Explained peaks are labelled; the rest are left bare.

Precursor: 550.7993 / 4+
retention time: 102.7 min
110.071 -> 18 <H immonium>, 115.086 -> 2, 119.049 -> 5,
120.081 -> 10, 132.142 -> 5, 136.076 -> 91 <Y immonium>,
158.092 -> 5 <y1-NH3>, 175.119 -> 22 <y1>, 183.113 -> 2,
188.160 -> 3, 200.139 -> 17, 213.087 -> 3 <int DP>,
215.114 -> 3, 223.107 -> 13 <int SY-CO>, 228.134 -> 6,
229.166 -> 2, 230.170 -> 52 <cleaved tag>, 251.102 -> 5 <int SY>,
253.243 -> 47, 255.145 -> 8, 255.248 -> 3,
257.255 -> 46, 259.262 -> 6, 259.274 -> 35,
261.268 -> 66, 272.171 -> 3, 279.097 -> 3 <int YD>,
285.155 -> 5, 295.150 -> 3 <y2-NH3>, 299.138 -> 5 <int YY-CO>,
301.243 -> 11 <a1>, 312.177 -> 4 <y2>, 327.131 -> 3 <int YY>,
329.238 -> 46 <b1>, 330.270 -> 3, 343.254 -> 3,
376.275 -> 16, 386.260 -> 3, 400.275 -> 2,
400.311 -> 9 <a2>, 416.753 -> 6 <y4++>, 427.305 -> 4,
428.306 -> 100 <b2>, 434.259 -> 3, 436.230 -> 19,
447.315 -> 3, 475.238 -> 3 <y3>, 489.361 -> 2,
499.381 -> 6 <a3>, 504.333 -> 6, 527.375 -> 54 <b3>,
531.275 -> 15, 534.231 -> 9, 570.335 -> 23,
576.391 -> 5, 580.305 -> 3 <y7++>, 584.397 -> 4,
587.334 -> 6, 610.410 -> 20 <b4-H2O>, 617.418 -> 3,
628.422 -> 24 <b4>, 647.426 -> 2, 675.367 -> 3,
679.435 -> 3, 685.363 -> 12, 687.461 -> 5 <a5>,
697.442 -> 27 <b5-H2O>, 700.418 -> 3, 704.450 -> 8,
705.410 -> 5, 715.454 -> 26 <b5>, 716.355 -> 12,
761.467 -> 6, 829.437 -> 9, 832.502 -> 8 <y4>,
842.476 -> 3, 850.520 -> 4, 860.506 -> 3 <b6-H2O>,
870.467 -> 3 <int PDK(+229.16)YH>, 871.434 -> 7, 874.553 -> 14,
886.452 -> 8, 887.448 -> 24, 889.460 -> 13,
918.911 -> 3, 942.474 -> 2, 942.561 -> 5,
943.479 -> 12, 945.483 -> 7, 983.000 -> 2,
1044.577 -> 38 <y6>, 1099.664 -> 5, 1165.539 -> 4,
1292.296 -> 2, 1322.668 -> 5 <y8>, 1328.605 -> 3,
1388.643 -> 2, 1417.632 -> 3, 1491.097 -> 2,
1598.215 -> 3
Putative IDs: {"(+229.16)-VVVTSYYDPDK(+229.16)YHR": "near certain, 99%"}
Molecular formula: C96[13C]8H156N22[15N]2O28
Theoretical neutral mass: 2199.1730 Da
Precursor error: -2.2 ppm
Matched intensity: 51%
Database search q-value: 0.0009
Measured neutral mass: 2199.168 Da

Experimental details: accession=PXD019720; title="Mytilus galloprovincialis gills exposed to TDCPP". The biological source of the sample is Mytilus galloprovincialis. Experimental condition: run type: fraction series; material: gills; mixed conditions: control, solvent control (acetone) and TDCPP 10 µg/L at 7 and 28 days; extract: high pH reversed-phase peptide fraction; fraction: fraction 5. The proteins underwent trypsin digestion. Instrument = LTQ Orbitrap Elite.